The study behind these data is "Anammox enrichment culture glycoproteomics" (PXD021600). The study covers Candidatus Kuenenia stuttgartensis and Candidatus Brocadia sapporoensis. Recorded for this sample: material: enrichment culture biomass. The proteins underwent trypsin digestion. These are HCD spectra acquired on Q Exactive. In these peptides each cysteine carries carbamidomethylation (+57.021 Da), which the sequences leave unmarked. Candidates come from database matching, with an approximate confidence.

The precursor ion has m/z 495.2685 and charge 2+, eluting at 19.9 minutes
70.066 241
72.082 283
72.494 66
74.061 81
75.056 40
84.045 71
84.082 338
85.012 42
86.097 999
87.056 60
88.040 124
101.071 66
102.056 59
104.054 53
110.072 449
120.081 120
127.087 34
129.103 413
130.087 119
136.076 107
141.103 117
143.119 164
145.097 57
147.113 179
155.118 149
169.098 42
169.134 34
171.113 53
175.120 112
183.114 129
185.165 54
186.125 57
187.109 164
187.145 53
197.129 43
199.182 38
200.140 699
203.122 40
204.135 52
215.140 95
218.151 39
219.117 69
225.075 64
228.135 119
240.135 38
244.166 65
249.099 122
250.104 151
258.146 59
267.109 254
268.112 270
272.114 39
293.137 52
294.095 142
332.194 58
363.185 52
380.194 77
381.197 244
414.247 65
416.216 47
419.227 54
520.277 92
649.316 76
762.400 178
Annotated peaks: 74.06 [immonium T]; 84.05 [immonium E-H2O]; 84.08 [immonium K-NH3]; 86.10 [immonium L/I]; 87.06 [a1]; 101.07 [immonium Q]; 102.06 [immonium E]; 129.10 [y1-H2O]; 130.09 [y1-NH3]; 147.11 [y1]; 200.14 [a2]; 228.14 [b2]; 258.15 [y2-NH3]; 332.19 [y3]; 419.23 [y4]; 520.28 [y5]; 649.32 [y6]; 762.40 [y7]
Interpretation: NILETSGQK
Estimated confidence: 99%
Modified residues: none | Chemical formula: C41H72N12O16 | Calculated monoisotopic mass: 988.5189 Da | Error: +3.6 ppm | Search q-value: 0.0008 | Protein's organism: Kuenenia stuttgartiensis | Neutral mass: 988.522 Da | Residues the ladder does not order: N1-I2, G7-Q8